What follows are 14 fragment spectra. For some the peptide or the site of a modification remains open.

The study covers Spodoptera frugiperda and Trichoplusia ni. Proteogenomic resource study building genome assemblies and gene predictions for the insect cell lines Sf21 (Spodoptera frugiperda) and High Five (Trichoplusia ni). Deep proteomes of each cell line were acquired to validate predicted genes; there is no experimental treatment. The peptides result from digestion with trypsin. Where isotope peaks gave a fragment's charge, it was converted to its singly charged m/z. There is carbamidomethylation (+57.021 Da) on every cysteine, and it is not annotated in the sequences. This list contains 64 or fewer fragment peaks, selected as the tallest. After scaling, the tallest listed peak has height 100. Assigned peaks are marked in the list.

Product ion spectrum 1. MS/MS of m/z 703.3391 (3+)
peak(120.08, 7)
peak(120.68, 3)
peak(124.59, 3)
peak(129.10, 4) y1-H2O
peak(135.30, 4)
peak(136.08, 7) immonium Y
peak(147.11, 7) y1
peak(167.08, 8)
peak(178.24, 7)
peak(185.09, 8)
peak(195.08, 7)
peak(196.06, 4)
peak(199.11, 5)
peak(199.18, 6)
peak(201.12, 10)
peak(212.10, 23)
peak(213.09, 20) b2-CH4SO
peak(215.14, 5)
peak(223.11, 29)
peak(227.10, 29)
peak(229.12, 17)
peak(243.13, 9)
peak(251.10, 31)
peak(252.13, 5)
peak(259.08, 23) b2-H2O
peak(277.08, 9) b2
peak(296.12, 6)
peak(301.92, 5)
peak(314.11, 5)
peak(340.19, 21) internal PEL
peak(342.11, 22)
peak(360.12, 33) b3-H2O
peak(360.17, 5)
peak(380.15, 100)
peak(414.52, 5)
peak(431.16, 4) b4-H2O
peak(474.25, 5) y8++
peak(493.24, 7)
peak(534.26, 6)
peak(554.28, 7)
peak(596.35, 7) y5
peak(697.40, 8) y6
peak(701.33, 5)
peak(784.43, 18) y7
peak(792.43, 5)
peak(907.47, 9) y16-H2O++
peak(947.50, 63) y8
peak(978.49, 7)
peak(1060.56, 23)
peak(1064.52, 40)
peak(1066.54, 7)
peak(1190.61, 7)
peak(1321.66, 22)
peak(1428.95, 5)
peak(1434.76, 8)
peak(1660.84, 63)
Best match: EM[+15.9949]TAPELMELYSTHAQLK - 0.90
Modifications: oxidation on M2

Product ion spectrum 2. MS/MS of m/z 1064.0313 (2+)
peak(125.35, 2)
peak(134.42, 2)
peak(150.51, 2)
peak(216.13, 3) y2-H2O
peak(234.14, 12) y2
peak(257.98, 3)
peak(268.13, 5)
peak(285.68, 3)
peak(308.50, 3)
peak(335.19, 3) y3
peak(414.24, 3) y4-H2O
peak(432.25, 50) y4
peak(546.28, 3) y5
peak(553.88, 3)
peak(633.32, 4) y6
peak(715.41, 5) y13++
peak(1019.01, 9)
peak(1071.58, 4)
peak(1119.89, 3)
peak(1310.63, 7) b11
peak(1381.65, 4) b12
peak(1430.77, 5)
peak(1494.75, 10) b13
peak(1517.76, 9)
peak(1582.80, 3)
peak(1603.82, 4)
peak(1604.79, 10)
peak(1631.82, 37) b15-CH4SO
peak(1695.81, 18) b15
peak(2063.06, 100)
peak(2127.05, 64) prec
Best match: M[+15.9949]GTYNDRPVIFALSNPTSK - 0.90
Modifications: oxidation on M1

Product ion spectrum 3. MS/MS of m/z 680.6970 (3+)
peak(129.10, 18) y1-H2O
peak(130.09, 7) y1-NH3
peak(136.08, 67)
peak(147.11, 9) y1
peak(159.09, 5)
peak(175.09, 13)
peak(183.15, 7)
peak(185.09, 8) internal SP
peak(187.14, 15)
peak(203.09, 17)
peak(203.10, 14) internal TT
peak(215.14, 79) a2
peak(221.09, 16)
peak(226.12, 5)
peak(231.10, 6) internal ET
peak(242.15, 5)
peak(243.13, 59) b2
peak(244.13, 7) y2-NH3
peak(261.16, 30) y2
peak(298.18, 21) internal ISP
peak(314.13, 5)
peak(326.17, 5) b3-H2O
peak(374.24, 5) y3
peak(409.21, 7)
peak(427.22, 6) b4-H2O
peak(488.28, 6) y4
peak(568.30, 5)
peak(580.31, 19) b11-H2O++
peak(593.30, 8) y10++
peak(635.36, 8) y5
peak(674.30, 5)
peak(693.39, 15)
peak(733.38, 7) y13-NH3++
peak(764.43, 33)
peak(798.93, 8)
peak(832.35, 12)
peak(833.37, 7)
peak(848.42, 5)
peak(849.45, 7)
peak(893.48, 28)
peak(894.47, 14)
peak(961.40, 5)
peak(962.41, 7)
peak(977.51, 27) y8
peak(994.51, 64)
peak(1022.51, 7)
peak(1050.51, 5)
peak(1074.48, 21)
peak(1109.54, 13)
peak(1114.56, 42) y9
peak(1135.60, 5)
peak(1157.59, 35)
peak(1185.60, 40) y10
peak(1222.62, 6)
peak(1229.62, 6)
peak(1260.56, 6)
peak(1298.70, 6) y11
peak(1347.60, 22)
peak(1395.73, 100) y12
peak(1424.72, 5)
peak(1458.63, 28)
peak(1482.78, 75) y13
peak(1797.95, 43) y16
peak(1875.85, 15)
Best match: LETTISPIAHNDIFNINK - 0.99
Modifications: none

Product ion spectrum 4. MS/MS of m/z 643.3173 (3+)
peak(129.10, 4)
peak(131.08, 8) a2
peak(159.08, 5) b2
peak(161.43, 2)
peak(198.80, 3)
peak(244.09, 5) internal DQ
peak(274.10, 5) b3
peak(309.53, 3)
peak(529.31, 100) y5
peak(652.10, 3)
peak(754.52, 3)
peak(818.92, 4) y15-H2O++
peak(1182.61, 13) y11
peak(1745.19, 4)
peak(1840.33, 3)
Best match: SADQSEKPEQDAIPAVSR - 0.60

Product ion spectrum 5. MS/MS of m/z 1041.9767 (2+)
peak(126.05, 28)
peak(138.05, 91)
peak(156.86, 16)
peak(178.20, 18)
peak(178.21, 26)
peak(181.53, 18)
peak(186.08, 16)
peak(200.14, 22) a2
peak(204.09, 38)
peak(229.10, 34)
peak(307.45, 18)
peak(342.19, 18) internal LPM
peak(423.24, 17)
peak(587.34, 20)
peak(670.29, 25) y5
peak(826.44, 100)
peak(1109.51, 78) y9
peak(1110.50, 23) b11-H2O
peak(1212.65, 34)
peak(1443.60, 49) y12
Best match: NLPMLASSCPGWVCYAEK - 0.60

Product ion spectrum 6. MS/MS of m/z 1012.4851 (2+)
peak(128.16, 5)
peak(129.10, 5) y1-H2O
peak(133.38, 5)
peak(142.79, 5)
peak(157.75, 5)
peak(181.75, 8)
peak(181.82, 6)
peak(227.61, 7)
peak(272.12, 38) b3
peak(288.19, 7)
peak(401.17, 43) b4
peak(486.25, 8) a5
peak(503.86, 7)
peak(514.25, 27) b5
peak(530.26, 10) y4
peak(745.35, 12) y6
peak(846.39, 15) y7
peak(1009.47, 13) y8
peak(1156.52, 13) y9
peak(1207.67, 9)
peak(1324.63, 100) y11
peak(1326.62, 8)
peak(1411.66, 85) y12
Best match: DGVELVSPAFYTSQYGYK - 0.99
Modifications: none

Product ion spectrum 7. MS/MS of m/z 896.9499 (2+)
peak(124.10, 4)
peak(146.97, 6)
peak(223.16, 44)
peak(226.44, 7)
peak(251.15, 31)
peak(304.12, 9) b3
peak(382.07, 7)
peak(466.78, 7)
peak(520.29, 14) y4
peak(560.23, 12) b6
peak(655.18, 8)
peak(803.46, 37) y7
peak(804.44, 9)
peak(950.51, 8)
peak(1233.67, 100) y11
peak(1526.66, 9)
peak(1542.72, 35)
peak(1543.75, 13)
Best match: STDANAPAYVPSVHVHK - 0.90
Modifications: none

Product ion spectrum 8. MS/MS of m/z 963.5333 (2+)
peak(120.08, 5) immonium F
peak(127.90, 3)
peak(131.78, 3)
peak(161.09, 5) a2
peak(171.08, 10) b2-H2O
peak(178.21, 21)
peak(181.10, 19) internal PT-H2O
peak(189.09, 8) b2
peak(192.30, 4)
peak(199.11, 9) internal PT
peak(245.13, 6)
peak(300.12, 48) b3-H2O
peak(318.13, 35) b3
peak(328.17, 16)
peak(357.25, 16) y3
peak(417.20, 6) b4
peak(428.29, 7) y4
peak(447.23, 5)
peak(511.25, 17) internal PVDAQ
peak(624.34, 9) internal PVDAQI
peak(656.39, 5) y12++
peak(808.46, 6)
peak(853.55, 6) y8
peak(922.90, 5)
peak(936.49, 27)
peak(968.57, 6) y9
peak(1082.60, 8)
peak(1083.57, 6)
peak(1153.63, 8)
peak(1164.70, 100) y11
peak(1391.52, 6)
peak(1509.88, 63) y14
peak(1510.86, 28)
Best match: TSEVPTFPVDAQILAPLK - 0.99
Modifications: none

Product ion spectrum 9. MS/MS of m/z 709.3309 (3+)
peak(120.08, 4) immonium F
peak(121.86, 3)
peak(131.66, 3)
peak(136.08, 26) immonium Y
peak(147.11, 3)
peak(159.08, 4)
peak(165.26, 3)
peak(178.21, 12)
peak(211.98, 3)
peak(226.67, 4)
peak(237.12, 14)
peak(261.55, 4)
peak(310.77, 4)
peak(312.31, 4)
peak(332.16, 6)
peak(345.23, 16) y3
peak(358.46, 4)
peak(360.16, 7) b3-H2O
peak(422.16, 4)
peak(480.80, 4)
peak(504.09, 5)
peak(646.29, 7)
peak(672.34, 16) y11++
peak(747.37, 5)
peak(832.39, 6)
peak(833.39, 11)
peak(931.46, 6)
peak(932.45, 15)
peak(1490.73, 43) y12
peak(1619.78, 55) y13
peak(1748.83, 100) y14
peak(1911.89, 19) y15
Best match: [+42.0106]-ATYEEFIQQNEDRDGIR - 0.90
Modifications: acetylation on the N-terminus

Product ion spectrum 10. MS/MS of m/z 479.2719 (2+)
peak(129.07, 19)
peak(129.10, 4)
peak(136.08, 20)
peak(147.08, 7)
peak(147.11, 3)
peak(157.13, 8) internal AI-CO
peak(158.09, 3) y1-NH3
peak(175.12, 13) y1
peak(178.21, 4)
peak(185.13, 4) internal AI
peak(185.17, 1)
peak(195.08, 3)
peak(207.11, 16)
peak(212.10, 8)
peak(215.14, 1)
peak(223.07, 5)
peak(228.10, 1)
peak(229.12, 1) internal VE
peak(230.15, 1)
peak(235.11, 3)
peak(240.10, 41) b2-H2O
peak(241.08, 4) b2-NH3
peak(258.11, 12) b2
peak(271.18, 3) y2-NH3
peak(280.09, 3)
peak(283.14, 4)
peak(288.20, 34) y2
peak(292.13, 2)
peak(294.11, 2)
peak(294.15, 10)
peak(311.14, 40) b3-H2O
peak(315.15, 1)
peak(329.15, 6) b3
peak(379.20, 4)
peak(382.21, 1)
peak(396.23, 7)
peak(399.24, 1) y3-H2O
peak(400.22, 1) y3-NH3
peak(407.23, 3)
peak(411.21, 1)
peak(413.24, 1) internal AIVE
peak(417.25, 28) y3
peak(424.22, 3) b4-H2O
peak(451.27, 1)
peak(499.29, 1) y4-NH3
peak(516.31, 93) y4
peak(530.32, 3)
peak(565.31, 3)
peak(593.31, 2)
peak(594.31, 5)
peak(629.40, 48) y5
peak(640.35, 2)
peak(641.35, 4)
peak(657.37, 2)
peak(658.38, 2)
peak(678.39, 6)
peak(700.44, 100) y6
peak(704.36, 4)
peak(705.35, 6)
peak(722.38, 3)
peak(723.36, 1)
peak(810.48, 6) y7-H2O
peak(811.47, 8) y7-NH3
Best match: EQAIVELR - 0.99
Modifications: none

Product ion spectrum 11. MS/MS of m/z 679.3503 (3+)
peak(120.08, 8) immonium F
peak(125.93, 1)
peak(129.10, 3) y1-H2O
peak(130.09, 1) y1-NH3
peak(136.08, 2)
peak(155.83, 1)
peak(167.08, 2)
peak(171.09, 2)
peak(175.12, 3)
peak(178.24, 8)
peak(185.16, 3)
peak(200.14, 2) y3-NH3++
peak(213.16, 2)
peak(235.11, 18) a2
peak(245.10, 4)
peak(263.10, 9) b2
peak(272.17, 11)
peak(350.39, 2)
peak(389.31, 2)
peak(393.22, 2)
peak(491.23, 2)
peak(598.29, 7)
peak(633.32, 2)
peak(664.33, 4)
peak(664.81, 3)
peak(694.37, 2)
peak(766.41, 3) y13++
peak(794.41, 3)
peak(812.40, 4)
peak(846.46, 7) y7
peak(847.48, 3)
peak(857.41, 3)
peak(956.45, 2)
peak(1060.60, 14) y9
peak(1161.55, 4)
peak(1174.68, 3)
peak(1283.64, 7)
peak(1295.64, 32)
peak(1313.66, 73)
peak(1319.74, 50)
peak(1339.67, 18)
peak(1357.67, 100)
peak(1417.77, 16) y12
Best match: DFIENPM[+15.9949]ITITAEEIRK - 0.90
Modifications: oxidation on M7

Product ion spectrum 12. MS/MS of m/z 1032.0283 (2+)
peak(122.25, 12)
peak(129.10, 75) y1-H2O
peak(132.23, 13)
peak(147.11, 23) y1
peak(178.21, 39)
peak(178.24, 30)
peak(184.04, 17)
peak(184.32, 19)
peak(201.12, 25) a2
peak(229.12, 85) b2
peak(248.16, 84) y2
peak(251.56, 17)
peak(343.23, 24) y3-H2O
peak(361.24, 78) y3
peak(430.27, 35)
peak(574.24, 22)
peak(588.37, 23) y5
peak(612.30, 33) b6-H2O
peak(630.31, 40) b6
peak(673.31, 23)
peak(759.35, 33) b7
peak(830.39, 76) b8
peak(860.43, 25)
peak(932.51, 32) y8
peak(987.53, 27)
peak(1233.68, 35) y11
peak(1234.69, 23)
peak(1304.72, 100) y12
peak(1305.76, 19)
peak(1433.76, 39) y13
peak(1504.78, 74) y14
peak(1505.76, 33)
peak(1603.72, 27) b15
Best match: VESDKAEASITQSEQVITK - 0.99
Modifications: none

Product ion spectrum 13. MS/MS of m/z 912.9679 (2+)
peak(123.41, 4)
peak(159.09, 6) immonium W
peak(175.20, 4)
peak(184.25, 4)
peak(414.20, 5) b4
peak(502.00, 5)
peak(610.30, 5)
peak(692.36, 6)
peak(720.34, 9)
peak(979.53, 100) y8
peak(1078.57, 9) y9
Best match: LEGNFWVPHIEDQLK - 0.60

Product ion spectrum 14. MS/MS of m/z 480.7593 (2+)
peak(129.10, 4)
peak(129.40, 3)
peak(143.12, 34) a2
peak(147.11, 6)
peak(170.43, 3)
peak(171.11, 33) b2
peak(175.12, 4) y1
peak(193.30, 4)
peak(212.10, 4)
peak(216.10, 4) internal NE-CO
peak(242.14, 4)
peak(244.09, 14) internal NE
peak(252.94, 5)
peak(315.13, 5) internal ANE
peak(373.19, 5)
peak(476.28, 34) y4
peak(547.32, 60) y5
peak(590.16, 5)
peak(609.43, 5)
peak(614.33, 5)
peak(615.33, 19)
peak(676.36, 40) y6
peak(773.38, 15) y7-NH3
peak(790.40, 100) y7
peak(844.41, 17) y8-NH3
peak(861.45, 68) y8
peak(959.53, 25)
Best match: VANEASTLR - 0.99
Modifications: none